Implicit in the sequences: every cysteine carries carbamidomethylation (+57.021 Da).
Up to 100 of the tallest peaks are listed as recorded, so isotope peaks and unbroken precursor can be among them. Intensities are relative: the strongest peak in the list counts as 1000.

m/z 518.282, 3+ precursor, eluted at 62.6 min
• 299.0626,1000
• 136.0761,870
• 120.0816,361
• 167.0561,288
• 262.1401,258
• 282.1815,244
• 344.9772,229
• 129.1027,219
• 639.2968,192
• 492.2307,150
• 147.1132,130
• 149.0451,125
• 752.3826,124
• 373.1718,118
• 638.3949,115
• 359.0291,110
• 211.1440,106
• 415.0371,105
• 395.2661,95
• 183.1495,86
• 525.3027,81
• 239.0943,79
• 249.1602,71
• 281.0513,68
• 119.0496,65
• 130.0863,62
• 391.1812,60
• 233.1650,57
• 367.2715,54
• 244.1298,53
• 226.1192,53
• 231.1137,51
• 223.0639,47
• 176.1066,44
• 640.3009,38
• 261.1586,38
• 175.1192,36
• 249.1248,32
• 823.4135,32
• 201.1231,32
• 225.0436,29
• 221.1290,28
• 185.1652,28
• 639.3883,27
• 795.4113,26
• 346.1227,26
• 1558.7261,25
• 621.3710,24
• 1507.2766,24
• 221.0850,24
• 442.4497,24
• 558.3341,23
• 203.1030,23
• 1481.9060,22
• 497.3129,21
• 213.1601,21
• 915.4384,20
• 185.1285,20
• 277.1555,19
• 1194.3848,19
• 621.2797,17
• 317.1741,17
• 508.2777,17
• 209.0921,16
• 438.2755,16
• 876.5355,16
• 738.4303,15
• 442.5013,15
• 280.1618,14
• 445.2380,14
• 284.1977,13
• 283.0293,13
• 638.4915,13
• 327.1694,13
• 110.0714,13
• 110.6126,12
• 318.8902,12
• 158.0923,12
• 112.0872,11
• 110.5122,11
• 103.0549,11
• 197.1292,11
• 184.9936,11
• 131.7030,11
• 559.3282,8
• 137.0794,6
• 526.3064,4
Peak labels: 120.08 imm(F), 129.10 y1-H2O+, 130.09 y1-NH3+, 136.08 imm(Y), 137.08 imm(Y) iso1, 147.11 y1+, 183.15 int(PL-CO), 185.13 int(LA), 211.14 int(PL), 221.13 int(FT-CO), 226.12 b2-H2O+, 231.11 int(FT-H2O), 233.17 int(LF-CO), 244.13 b2+, 249.12 int(FT), 249.16 int(LY-CO), 261.16 int(LF), 262.14 y2+, 277.16 int(LY), 282.18 int(PLA), 346.12 int(TED), 373.17 y3-H2O+, 391.18 y3+, 395.27 int(PLAL), 492.23 y4+, 508.28 b5-NH3+, 525.30 b5+, 526.31 b5+ iso1, 638.39 b6+, 639.30 y5+, 640.30 y5+ iso1, 752.38 y6+, 915.44 y7+
Candidate sequences: {"DKPLALYLFTEDK": "almost certain, 99%"}
Elemental formula: C73H113N15O22; Explained intensity: 56%; Bond coverage: 9 of 12; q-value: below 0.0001; Source protein: Aldehyde dehydrogenase (ywdH, A0A0B7GU60); Location: 360-372; Precursor neutral mass: 1551.824 Da

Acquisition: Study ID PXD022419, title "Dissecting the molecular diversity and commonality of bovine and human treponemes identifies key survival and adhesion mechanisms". Conditions of this sample: material: cell pellet. Digestion of the proteins employed trypsin. Acquisition instrument: Q Exactive.